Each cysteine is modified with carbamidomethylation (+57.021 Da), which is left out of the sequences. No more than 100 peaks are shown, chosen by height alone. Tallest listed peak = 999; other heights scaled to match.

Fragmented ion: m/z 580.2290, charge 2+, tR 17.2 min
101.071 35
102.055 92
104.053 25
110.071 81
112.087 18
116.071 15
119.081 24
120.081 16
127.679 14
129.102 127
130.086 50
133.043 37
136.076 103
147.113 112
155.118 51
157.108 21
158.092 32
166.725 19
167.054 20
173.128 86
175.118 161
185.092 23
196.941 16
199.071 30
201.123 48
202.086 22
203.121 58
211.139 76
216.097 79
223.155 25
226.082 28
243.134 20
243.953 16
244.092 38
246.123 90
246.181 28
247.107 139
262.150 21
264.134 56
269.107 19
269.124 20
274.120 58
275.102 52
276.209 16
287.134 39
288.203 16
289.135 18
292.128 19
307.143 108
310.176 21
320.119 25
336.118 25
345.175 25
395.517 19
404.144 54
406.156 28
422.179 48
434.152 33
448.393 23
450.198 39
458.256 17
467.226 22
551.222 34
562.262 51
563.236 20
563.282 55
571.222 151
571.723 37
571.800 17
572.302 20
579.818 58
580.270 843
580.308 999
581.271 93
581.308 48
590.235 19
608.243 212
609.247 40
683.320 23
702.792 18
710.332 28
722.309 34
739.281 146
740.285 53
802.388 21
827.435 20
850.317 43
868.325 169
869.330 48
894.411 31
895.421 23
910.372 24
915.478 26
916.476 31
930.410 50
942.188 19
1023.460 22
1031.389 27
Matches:
  QYEMGECSR [secure]
Theoretical neutral mass: 1158.4434 Da; Precursor mass error: +0.0 ppm; Explained intensity: 29%; Backbone bonds with an ion: 8 of 8; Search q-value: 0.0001; Measured neutral mass: 1158.443 Da
Fragment assignments: 175.118 [y1], 262.150 [y2], 422.179 [y3], 551.222 [y4], 608.243 [y5], 739.281 [y6], 868.325 [y7], 1031.389 [y8], 292.128 [b2], 157.108 [y1-H2O], 158.092 [y1-NH3], 590.235 [y5-H2O], 850.317 [y7-H2O], 274.120 [b2-H2O], 275.102 [b2-NH3], 404.144 [b3-NH3], 101.071 [a1], 264.134 [a2], 571.222 [prec-H2O++], 102.055 [immonium E], 104.053 [immonium M], 112.087 [immonium R-NH3], 133.043 [immonium C(cam)], 136.076 [immonium Y], 571.723 [prec-H2O++ M+1], 609.247 [y5 M+1], 740.285 [y6 M+1], 869.330 [y7 M+1]

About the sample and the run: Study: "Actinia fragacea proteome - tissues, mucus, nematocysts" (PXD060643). The sample was taken from Actinia fragacea. The protease used was trypsin. Instrument: Q Exactive HF.